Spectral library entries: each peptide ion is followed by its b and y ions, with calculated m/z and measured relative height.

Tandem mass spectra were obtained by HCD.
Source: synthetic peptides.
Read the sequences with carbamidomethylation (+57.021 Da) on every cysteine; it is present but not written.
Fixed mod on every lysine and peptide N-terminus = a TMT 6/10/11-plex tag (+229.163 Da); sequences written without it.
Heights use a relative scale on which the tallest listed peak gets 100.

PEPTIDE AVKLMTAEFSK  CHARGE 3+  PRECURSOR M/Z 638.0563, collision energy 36
301.207   3 b(1)
376.276   16 y(1)
379.270   4 b(3)(2+)
400.276   13 b(2)
435.812   9 b(4)(2+)
463.308   6 y(2)
501.333   10 b(5)(2+)
551.857   7 b(6)(2+)
587.375   6 b(7)(2+)
610.376   100 y(3)
651.896   10 b(8)(2+)
725.431   3 b(9)(2+)
739.419   5 y(4)
768.947   2 b(10)(2+)
806.481   2 y(10)(2+)
810.456   4 y(5)
911.504   5 y(6)
1042.544   3 y(7)

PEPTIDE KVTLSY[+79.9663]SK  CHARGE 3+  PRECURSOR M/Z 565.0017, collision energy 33
294.218   33 b(1)(2+)
343.752   67 b(2)(2+)
376.276   18 y(1)
394.276   100 b(3)(2+)
397.188   13 y(4)(2+)
450.818   91 b(4)(2+)
453.730   10 y(5)(2+)
463.308   26 y(2)
494.334   42 b(5)(2+)
504.254   2 y(6)(2+)
587.428   9 b(1)
615.849   11 b(6)(2+)
659.365   8 b(7)(2+)
686.497   6 b(2)
706.337   18 y(3)
787.544   4 b(3)
793.369   42 y(4)
900.628   3 b(4)
906.453   19 y(5)
1007.501   16 y(6)
1106.570   7 y(7)

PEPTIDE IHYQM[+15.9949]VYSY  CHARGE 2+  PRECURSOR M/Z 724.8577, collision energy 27
182.081   3 y(1)
269.113   9 y(2)
343.254   3 b(1)
386.221   21 b(4)(2+)
432.177   5 y(3)
459.739   100 b(5)(2+)
480.313   9 b(2)
509.273   81 b(6)(2+)
590.805   18 b(7)(2+)
634.321   11 b(8)(2+)
643.377   10 b(3)
771.435   14 b(4)
918.471   13 b(5)
1017.539   16 b(6)
1180.602   4 b(7)

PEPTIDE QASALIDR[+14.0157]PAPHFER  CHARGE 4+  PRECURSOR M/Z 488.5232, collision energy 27
175.119   8 y(1)
294.648   2 y(4)(2+)
304.162   6 y(2)
341.854   13 y(8)(3+)
343.174   13 y(5)(2+)
358.229   10 b(1)
417.891   11 y(10)(3+)
427.219   3 y(7)(2+)
429.266   17 b(2)
451.230   51 y(3)
455.586   28 y(11)(3+)
479.265   9 y(12)(3+)
500.954   18 b(12)(3+)
508.276   5 y(13)(3+)
512.278   12 y(8)(2+)
516.298   23 b(3)
549.827   6 b(8)(2+)
549.977   2 b(13)(3+)
569.791   38 y(9)(2+)
587.335   63 b(4)
588.289   11 y(4)
592.991   4 b(14)(3+)
626.333   100 y(10)(2+)
633.872   79 b(10)(2+)
682.398   17 b(11)(2+)
682.875   51 y(11)(2+)
685.342   6 y(5)
700.419   22 b(5)
718.394   28 y(12)(2+)
750.928   4 b(12)(2+)
761.910   8 y(13)(2+)
797.428   4 y(14)(2+)
853.432   3 y(7)
928.530   4 b(7)